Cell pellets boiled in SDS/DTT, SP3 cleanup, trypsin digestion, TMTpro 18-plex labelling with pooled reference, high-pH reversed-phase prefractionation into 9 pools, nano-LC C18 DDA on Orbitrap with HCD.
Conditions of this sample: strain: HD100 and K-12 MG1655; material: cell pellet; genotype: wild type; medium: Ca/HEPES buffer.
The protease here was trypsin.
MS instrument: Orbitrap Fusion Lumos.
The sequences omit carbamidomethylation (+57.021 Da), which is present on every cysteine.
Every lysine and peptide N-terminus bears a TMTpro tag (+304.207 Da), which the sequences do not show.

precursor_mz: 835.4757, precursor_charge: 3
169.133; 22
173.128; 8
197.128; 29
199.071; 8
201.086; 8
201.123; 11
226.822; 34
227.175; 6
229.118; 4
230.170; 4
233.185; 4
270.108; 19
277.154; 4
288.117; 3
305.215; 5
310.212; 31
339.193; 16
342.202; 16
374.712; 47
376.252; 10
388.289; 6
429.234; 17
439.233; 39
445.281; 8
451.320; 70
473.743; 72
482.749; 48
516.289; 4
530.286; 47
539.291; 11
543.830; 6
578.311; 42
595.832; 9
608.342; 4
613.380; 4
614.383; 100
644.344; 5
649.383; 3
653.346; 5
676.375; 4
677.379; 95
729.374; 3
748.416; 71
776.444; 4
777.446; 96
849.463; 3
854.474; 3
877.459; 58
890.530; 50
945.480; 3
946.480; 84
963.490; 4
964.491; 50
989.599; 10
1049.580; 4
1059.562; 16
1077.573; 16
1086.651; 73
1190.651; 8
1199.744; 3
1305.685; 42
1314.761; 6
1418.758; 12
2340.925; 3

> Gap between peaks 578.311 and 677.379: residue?
With a residue mass of 99.068, valine (V) matches the gap of 99.068.

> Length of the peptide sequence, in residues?
Its length is 17 residues.

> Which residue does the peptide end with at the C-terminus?
Lysine, i.e. K.

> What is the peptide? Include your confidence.
ASDVAESLLDLPVLYYK
Est. probability: 99%
Other candidates: n/a

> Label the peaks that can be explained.
451.320 y1; 614.383 y2; 777.446 y3; 890.530 y4; 989.599 y5; 1086.651 y6; 543.830 y6++; 1199.744 y7; 1314.761 y8; 376.252 b1; 578.311 b3; 677.379 b4; 748.416 b5; 877.459 b6; 964.491 b7; 1077.573 b8; 1190.651 b9; 1305.685 b10; 1418.758 b11; 946.480 b7-H2O; 1059.562 b8-H2O; 649.383 a4; 849.463 a6; 1049.580 a8; 169.133 int(PV-CO); 173.128 int(SL-CO); 197.128 int(PV); 201.086 int(AE); 201.123 int(SL); 227.175 int(LL); 229.118 int(LD); 270.108 int(AES-H2O); 277.154 int(LY); 288.117 int(AES); 310.212 int(LPV); 342.202 int(LLD); 429.234 int(SLLD); 305.215 tag ion

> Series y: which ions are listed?
y1, y2, y3, y4, y5, y6, y7 and y8.

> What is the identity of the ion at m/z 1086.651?
Ion: y6. m/z: 1086.651. Corresponds to the last 6 residues (PVLYYK), charge 1+.

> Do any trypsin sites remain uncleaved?
No.